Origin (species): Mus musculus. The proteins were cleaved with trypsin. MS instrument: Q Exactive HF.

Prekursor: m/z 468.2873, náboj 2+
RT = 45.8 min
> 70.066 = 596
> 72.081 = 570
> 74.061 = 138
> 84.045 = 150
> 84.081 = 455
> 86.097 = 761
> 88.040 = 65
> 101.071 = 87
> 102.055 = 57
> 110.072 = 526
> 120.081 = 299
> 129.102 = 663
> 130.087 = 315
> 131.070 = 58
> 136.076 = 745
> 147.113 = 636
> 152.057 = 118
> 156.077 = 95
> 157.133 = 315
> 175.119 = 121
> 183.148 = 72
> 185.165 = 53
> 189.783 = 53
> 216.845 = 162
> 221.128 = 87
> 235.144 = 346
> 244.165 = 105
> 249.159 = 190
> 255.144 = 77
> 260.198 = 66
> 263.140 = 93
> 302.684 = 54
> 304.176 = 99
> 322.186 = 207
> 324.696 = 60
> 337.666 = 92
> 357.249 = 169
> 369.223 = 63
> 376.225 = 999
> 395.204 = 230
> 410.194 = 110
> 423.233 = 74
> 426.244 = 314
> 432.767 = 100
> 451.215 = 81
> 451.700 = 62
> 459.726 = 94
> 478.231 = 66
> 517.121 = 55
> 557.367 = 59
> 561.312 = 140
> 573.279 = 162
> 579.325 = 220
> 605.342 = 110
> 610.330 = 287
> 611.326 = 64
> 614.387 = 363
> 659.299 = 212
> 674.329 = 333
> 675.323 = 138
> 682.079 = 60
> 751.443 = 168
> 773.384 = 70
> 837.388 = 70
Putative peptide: AIHGSLPIK - 0.99
PTMs: none
Chemical formula: C43H74N12O11
Monoisotopic mass: 934.5600 Da
Explained intensity: 53%
Bonds covered: 7 of 8
From protein: Pre-mRNA-processing factor 39 (Prpf39, Q8K2Z2)
Species: Mus musculus
Residues the ladder does not order: S5-L6
Assigned peaks:
> 70.066 = 596 "Imm-P"
> 72.081 = 570 "?"
> 74.061 = 138 "?"
> 84.045 = 150 "?"
> 84.081 = 455 "Imm-K-NH3"
> 86.097 = 761 "Imm-L/I"
> 88.040 = 65 "?"
> 101.071 = 87 "?"
> 102.055 = 57 "?"
> 110.072 = 526 "Imm-H"
> 120.081 = 299 "?"
> 129.102 = 663 "y1-H2O"
> 130.087 = 315 "y1-NH3"
> 131.070 = 58 "?"
> 136.076 = 745 "?"
> 147.113 = 636 "y1"
> 152.057 = 118 "?"
> 156.077 = 95 "?"
> 157.133 = 315 "a2"
> 175.119 = 121 "?"
> 183.148 = 72 "?"
> 185.165 = 53 "?"
> 189.783 = 53 "?"
> 216.845 = 162 "?"
> 221.128 = 87 "?"
> 235.144 = 346 "?"
> 244.165 = 105 "?"
> 249.159 = 190 "?"
> 255.144 = 77 "?"
> 260.198 = 66 "y2"
> 263.140 = 93 "?"
> 302.684 = 54 "?"
> 304.176 = 99 "b3-H2O"
> 322.186 = 207 "b3"
> 324.696 = 60 "?"
> 337.666 = 92 "?"
> 357.249 = 169 "y3"
> 369.223 = 63 "?"
> 376.225 = 999 "y7++"
> 395.204 = 230 "internal IHGS"
> 410.194 = 110 "?"
> 423.233 = 74 "?"
> 426.244 = 314 "?"
> 432.767 = 100 "y8++"
> 451.215 = 81 "?"
> 451.700 = 62 "?"
> 459.726 = 94 "?"
> 478.231 = 66 "?"
> 517.121 = 55 "?"
> 557.367 = 59 "y5"
> 561.312 = 140 "b6-H2O"
> 573.279 = 162 "?"
> 579.325 = 220 "b6"
> 605.342 = 110 "?"
> 610.330 = 287 "?"
> 611.326 = 64 "?"
> 614.387 = 363 "y6"
> 659.299 = 212 "?"
> 674.329 = 333 "?"
> 675.323 = 138 "?"
> 682.079 = 60 "?"
> 751.443 = 168 "y7"
> 773.384 = 70 "?"
> 837.388 = 70 "?"